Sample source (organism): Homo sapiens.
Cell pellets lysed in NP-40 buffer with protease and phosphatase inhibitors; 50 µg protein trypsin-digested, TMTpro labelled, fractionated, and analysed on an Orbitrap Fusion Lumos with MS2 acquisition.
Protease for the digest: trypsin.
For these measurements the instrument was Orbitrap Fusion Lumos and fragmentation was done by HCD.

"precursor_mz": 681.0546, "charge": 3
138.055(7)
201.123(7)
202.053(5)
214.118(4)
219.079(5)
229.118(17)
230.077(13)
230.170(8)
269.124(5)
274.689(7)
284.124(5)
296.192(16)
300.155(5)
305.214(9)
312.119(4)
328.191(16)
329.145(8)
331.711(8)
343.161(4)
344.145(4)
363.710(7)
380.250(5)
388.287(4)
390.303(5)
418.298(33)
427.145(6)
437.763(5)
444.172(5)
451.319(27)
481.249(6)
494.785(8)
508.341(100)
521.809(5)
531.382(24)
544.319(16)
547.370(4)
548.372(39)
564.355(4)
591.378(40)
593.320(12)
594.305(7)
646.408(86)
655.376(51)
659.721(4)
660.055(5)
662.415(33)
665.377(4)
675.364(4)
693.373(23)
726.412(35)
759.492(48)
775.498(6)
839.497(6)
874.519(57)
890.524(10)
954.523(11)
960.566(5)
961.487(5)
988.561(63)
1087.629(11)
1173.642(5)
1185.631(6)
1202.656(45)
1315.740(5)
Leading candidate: (tmtpro)-ILDIDNVDLAM(ox)GK(tmtpro) (99%)
Molecular formula: C77[13C]14H155N17[15N]4O28S
Share of listed intensity explained: 81%
Backbone bonds with an ion: 12 of 12
Protein match: Mitochondrial import inner membrane translocase subunit TIM44 (TIMM44, O43615)
Protein positions: 369-381
Species: Homo sapiens
Order taken from the database: none
Peak annotations:
y2: 508.34
b3: 646.41
b6: 988.56
b5: 874.52
y3: 655.38
b4: 759.49
b8: 1202.66
y3-CH4SO: 591.38
y4: 726.41
b1: 418.30
y4-CH4SO: 662.42
y1: 451.32
b2: 531.38
int. LD: 229.12
y3^2: 328.19
y3-CH4SO^2: 296.19
int. DN: 230.08
y6: 954.52
b7: 1087.63
y6-CH4SO: 890.52
tag ion: 305.21
y4-CH4SO^2: 331.71
int. DNV: 329.15
int. LD-CO: 201.12
y4^2: 363.71
y5-CH4SO: 775.50
b8-NH3: 1185.63
y5: 839.50
int. DNVD: 444.17
b9: 1315.74
precursor-CH4SO^3+i: 660.06
a6: 960.57
a1: 390.30
int. AM(ox): 219.08
int. DLA: 300.16
int. IDN: 343.16
precursor-CH4SO^3: 659.72
int. NV: 214.12
int. DID: 344.15